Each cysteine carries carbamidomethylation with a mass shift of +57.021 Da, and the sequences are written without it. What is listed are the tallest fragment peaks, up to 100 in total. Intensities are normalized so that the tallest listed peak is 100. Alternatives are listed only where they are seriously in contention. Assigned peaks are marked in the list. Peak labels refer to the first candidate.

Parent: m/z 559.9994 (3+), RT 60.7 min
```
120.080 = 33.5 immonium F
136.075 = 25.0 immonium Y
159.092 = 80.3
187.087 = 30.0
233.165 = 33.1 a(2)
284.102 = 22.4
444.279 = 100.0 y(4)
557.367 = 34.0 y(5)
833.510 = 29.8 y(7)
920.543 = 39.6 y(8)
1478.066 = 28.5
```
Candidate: FITSPVISYILPSLK
Reliability: strong
Runners-up: n/a
Modifications: none
Matched intensity: 65%
Bond coverage: 4 of 14
Precursor neutral mass: 1676.976 Da

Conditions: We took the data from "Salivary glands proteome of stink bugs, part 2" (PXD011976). The sample originates from Nezara viridula. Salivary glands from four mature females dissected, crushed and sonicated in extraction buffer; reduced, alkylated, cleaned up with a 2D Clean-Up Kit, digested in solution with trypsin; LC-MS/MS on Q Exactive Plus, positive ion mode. Sample details: material: salivary glands; sex and stage: mature female; extract: soluble protein extract, trypsin digest. Digestion protease: trypsin. The peptides were measured on Q Exactive Plus.